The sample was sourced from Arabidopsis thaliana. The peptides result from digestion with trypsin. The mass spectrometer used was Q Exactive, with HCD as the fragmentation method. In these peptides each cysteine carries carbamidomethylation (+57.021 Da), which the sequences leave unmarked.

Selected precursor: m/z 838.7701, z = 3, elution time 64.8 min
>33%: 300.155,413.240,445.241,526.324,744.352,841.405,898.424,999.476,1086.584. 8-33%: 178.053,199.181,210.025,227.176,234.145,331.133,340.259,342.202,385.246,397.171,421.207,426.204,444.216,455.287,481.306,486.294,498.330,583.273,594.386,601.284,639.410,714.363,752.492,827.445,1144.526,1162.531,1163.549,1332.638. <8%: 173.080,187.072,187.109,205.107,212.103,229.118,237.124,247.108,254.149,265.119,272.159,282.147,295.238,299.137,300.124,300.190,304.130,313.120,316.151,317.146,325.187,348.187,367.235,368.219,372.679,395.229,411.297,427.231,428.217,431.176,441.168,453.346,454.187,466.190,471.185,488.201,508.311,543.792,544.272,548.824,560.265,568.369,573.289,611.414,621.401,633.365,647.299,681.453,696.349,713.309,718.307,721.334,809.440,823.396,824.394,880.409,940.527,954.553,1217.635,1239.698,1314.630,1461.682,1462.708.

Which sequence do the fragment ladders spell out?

The precursor ion (m/z 838.7701, charge 3+) has a neutral mass of 2513.288 Da.

y ions in order from the C-terminus, measured from water plus a proton (19.018):
y2 234.145: +215.127 = a gap, perhaps K + S
y3 348.187: +114.042 = N
y4 445.241: +97.054 = P
y5 560.265: +115.024 = D
y6 647.299: +87.034 = S
y7 744.352: +97.053 = P
y8 841.405: +97.053 = P
y9 898.424: +57.019 = G
y10 999.476: +101.052 = T
y11 1162.531: +163.055 = Y
y13 1332.638: +170.107 = a gap, perhaps A + V, or G + L/I
y14 1461.682: +129.044 = E
MH+ - last y ion: 1052.61 = a stretch that the mass alone does not identify

With a proton (1.007) as the starting point, the b ladder from the N-terminus reads:
b(n) 187.072: +186.065 = a gap, perhaps W, or A + D, or E + G
b(n) 300.155: +113.083 = L/I
b(n) 413.240: +113.085 = L/I
b(n) 526.324: +113.084 = L/I
b(n) 639.410: +113.086 = L/I
b(n) 752.492: +113.082 = L/I
b(n) 954.553: +202.061 = a gap, perhaps A + M, or D + S
b(n) 1239.698: +285.145 = a gap, perhaps E + R, or V + W

Given the precursor mass, the b ion at 954.553 and the y ion at 1461.682 break bonds that are 99.07 apart: V
Given the precursor mass, the b ion at 1239.698 and the y ion at 1332.638 break bonds that are 57.03 apart: G
Given the precursor mass, the b ion at 1239.698 and the y ion at 1162.531 break bonds that are 113.07 apart: L/I

Result: <gap 186.065>LLLLL<gap 202.061>VEGLYTGPPSDPN<gap 215.127>, incomplete where a mass is shown. Each L may be isoleucine.

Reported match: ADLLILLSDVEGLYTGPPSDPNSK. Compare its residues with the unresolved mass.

- AD: calculated 186.064, observed 186.065
- SD: calculated 202.059, observed 202.061
- SK: calculated 215.127, observed 215.127
Peptide mass: 2513.290 Da (calculated).

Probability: 0.99
Identified fragments: 187.07 b2, 199.18 LL-CO internal, 212.10 PN internal, 227.18 LL internal, 229.12 DL internal, 234.15 y2, 237.12 YT-CO internal, 247.11 YT-H2O internal, 265.12 YT internal, 272.16 a3, 282.15 b3-H2O, 299.14 PNS internal, 300.16 b3, 316.15 LSD internal, 340.26 LLI internal, 342.20 DLL internal, 348.19 y3, 372.68 y7^2, 385.25 a4, 395.23 b4-H2O, 397.17 PPSD internal, 413.24 b4, 421.21 y8^2, 427.23 y4-H2O, 428.22 y4-NH3, 431.18 SDVE internal, 445.24 y4, 453.35 LLIL internal, 455.29 DLLI internal, 498.33 a5, 508.31 b5-H2O, 526.32 b5, 560.27 y5, 611.41 a6, 621.40 b6-H2O, 639.41 b6, 647.30 y6, 744.35 y7, 752.49 b7, 823.40 y8-H2O, 841.41 y8, 880.41 y9-H2O, 898.42 y9, 954.55 b9, 999.48 y10, 1144.53 y11-H2O, 1162.53 y11, 1239.70 b12, 1314.63 y13-H2O, 1332.64 y13, 1461.68 y14